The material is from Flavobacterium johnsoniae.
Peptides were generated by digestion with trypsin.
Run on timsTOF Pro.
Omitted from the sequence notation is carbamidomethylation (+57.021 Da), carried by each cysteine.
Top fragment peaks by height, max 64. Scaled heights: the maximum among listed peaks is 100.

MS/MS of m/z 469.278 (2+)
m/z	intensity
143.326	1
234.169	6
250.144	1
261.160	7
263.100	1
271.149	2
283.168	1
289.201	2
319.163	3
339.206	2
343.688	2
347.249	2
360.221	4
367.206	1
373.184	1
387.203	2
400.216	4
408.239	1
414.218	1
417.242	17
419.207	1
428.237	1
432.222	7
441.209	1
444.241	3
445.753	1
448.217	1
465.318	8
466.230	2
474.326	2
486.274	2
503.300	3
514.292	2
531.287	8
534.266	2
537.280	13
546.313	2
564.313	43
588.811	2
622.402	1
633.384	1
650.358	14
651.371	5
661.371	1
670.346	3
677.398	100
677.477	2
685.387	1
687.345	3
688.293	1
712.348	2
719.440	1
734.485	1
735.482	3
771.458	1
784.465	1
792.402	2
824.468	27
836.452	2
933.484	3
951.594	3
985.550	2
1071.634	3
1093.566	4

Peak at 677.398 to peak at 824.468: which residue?
That is a gap of 147.070, so it matches phenylalanine (F) (residue mass 147.068).

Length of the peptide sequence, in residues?
It contains 8 residues.

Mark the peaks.
b2+ at 261.16 | y6++ at 339.21 | y3+ at 360.22 | y4-NH3+ at 400.22 | y4+ at 417.24 | internal-LFGN at 432.22 | b4-H2O+ at 503.30 | y5+ at 564.31 | y6+ at 677.40 | y7+ at 824.47

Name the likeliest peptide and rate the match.
#1 LFLFGNVK (99%)